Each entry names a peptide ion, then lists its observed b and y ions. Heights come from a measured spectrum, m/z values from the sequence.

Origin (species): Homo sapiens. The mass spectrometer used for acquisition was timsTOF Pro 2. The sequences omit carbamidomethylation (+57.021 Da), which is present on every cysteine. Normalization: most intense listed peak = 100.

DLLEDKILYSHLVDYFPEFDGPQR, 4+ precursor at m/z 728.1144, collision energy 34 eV
229.118  85 <b2>, 424.698  79 <y7^2>, 457.252  100 <y4>, 473.225  49 <y8^2>, 572.279  29 <y5>,
719.347  32 <y6>, 827.938  60 <b14^2>, 848.390  36 <y7>, 909.470  56 <b15^2>, 945.442  74 <y8>,
1190.630  64 <b10>, 1220.103  31 <y20^2>

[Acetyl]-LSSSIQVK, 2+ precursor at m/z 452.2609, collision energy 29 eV
330.166  64 <b3>, 417.198  100 <b4>, 487.324  72 <y4>, 530.282  50 <b5>, 658.341  28 <b6>,
748.420  12 <y7>, 757.409  26 <b7>

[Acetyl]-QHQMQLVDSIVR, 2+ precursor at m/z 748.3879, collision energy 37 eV
474.303  61 <y4>, 589.330  43 <y5>, 688.399  80 <y6>, 801.483  50 <y7>, 929.541  100 <y8>,
1060.582  75 <y9>, 1188.641  57 <y10>, 1325.699  38 <y11>

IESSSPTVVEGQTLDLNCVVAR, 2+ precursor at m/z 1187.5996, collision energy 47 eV
345.224  60 <y3>, 417.198  35 <b4>, 504.230  60 <b5>, 604.324  65 <y5>, 702.330  37 <b7>,
718.366  68 <y6>, 801.399  65 <b8>, 831.451  15 <y7>, 900.467  41 <b9>, 946.477  15 <y8>,
1059.562  34 <y9>, 1214.590  15 <b12>, 1288.668  15 <y11>, 1345.689  100 <y12>, 1474.732  34 <y13>,
1573.800  31 <y14>

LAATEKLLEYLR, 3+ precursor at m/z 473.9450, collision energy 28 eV
451.266  12 <y3>, 467.790  28 <y7^2>, 580.309  12 <y4>, 618.353  100 <y10^2>, 693.393  36 <y5>,
806.477  28 <y6>, 934.572  12 <y7>, 1063.615  12 <y8>, 1164.662  30 <y9>

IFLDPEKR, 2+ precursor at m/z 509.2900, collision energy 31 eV
261.160  5 <b2>, 303.214  21 <y2>, 432.257  3 <y3>, 529.309  100 <y4>, 644.336  13 <y5>,
757.420  21 <y6>, 904.489  9 <y7>

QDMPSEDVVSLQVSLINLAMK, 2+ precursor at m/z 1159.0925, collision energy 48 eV
244.093  25 <b2>, 375.133  56 <b3>, 576.317  81 <y5>, 688.261  56 <b6>, 689.401  44 <y6>,
889.518  81 <y8>, 988.586  85 <y9>, 1001.424  100 <b9>, 1116.645  88 <y10>, 1201.541  21 <b11>,
1316.761  23 <y12>, 1515.700  29 <b14>